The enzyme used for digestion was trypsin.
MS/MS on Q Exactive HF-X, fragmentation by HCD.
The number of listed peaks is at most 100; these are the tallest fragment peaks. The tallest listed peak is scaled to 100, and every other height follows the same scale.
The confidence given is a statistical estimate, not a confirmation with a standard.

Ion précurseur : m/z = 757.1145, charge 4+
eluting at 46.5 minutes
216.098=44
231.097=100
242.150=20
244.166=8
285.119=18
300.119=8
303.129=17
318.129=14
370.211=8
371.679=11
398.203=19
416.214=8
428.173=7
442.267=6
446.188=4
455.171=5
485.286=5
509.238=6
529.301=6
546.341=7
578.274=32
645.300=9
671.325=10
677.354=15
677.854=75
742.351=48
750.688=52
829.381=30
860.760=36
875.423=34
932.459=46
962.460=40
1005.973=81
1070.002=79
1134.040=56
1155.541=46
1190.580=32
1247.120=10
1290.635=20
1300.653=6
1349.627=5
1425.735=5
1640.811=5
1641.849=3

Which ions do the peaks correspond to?
| m/z | ion |
|---|---|
| 645.30 | y5 |
| 742.35 | y6 +P |
| 371.68 | y6^2 |
| 829.38 | y7 +S |
| 1155.54 | y10 +PTQ |
| 578.27 | y10^2 |
| 1349.63 | y12 +GH |
| 875.42 | y15^2 +PFR |
| 962.46 | y17^2 +SS |
| 1005.97 | y18^2 +S |
| 1070.00 | y19^2 +Q |
| 1134.04 | y20^2 +Q |
| 1190.58 | y21^2 +L |
| 1247.12 | y22^2 +L |
| 1290.64 | y23^2 +S |
| 860.76 | y23^3 |
| 932.46 | y25^3 +SQ |
| 231.10 | b2 +TE |
| 318.13 | b3 +S |
| 446.19 | b4 +Q |
| 300.12 | b3-H2O |
| 428.17 | b4-H2O |
| 216.10 | int(SQ) |
| 242.15 | int(LQ) |
| 285.12 | int(SQS-H2O) |
| 303.13 | int(SQS) |
| 370.21 | int(LQQ) |
| 416.21 | int(SQSL) |
| 442.27 | int(QSLL) |

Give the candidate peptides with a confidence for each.
TESQSLLQQSSSPFRGHPTQSPGYSYR
ID confidence: 99%

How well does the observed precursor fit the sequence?
Calculated m/z: 757.1154; error: -1.2 ppm.

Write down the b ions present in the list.
b2, b3 and b4.

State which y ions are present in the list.
y5, y6, y7, y10, y12, y15, y17, y18, y19, y20, y21, y22, y23 and y25.